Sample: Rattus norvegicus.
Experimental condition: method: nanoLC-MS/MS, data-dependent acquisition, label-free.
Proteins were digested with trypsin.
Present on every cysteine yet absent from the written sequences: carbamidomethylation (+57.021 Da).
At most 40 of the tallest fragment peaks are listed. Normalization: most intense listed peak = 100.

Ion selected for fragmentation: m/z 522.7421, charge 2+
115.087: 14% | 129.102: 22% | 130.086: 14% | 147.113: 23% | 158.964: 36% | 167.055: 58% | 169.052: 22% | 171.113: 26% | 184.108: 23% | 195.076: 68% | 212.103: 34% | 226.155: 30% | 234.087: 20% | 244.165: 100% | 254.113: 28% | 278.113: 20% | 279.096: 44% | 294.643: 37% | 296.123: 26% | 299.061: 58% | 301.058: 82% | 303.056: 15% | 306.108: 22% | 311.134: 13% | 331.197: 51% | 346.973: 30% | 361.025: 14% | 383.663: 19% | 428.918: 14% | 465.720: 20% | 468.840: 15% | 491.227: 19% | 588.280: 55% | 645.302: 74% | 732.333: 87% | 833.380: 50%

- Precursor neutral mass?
  The value is 1043.470 Da, the product of (m/z − 1.00728) and 2.

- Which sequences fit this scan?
  NPTSGPCSPK, secure, 99%

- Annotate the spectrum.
  y1-H2O (129.102) | y1-NH3 (130.086) | y1 (147.113) | a2 (184.108) | b2-NH3 (195.076) | b2 (212.103) | y2-H2O (226.155) | y2 (244.165) | y5 2+ (294.643) | b3-NH3 (296.123) | y3 (331.197) | y9 2+ (465.720) | y4 (491.227) | y5 (588.280) | y6 (645.302) | y7 (732.333) | y8 (833.380)

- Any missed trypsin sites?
  None.